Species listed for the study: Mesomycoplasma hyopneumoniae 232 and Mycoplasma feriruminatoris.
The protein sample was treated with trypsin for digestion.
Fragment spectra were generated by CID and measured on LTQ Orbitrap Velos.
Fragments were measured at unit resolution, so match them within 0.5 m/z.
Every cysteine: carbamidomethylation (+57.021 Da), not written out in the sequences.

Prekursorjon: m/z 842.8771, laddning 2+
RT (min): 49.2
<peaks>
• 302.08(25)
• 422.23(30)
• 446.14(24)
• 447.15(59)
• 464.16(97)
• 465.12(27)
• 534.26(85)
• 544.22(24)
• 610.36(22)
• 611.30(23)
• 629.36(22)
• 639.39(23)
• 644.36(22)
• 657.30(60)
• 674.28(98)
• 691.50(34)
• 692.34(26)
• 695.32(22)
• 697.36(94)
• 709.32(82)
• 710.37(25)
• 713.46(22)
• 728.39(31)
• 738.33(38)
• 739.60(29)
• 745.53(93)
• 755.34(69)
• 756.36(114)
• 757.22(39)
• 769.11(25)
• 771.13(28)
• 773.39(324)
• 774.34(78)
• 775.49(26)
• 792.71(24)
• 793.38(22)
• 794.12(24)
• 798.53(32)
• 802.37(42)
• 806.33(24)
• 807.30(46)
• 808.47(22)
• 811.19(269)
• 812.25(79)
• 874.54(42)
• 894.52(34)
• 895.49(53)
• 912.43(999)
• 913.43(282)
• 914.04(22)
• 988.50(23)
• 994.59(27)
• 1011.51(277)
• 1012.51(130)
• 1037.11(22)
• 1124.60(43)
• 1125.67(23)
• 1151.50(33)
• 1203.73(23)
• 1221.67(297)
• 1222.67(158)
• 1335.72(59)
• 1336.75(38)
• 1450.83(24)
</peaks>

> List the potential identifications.
M[Oxidation]SDNPLVTNYSGNEK [99%]

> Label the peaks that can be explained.
b4-H2O 446.14 | b4 464.16 | b4 isotope 465.12 | y5 534.26 | b5-NH3 544.22 | y11 2+ 611.30 | b6-NH3 657.30 | b6 674.28 | y6 697.36 | b7-H2O 755.34 | b7-NH3 756.36 | b7-NH3 isotope 757.22 | b7 773.39 | b7 isotope 774.34 | y7-H2O 793.38 | y7 811.19 | y7 isotope 812.25 | b8 874.54 | y8-H2O 894.52 | y8-NH3 895.49 | y8 912.43 | y8 isotope 913.43 | b9 988.50 | y9 1011.51 | y9 isotope 1012.51 | y10 1124.60 | y10 isotope 1125.67 | b10 1151.50 | y11 1221.67 | y11 isotope 1222.67 | y12 1335.72 | y12 isotope 1336.75 | y13 1450.83

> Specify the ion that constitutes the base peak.
That peak, m/z 912.43, is y8: the last 8 residues (TNYSGNEK), charge 1+.

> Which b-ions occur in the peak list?
b4, b6, b7, b8, b9 and b10.

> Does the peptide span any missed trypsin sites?
No missed sites.

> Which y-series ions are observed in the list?
y5, y6, y7, y8, y9, y10, y11, y12 and y13.